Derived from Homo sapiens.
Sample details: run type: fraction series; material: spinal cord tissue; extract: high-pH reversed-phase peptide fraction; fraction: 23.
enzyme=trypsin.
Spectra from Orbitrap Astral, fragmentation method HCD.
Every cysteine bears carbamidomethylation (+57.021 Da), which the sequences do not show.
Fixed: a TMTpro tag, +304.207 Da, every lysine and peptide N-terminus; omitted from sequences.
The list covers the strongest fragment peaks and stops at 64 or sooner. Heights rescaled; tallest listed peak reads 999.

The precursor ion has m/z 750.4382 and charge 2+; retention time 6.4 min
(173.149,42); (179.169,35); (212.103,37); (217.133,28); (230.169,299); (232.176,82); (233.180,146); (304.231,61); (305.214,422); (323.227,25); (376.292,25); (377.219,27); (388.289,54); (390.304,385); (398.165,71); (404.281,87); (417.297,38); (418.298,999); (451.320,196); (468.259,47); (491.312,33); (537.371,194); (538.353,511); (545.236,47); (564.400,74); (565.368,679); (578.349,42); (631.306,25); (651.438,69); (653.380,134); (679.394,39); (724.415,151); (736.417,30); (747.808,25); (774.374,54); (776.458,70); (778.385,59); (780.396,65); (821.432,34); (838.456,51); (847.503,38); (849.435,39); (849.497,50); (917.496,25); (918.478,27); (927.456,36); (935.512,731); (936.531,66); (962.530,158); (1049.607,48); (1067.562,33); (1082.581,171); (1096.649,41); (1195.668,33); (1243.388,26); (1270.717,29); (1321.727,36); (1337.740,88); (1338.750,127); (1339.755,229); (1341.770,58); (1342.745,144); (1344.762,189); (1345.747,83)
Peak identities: 451.320 y_1 +K, 538.353 y_2 +S, 653.380 y_3 +D, 724.415 y_4 +A, 838.456 y_5 +N, 935.512 y_6 +P, 468.259 y_6++, 1082.581 y_7 +F, 418.298 b_1 +L, 565.368 b_2 +F, 776.458 b_4 +PN, 847.503 b_5 +A, 962.530 b_6 +D, 821.432 y_5-NH3, 917.496 y_6-H2O, 918.478 y_6-NH3, 390.304 a_1, 537.371 a_2, 212.103 int. PN, 398.165 int. PNAD, 305.214 intact tag
Match: LFPNADSK
Certainty: secure, 99%
Not ruled out: -
Formula: C56[13C]14H112N12[15N]4O19 | Matched intensity: 64% | Bonds covered: 7 of 7 | Protein: Mitogen-activated protein kinase 1 (MAPK1, P28482) | Measured neutral mass: 1498.862 Da
Further peaks fit a co-eluting peptide: VSSTGLSLK (2+), giving 491.312 b_2, 564.400 y_2, 578.349 b_3, 651.438 y_3, 679.394 b_4, 736.417 b_5, 849.497 b_6, 936.531 b_7, 1096.649 y_8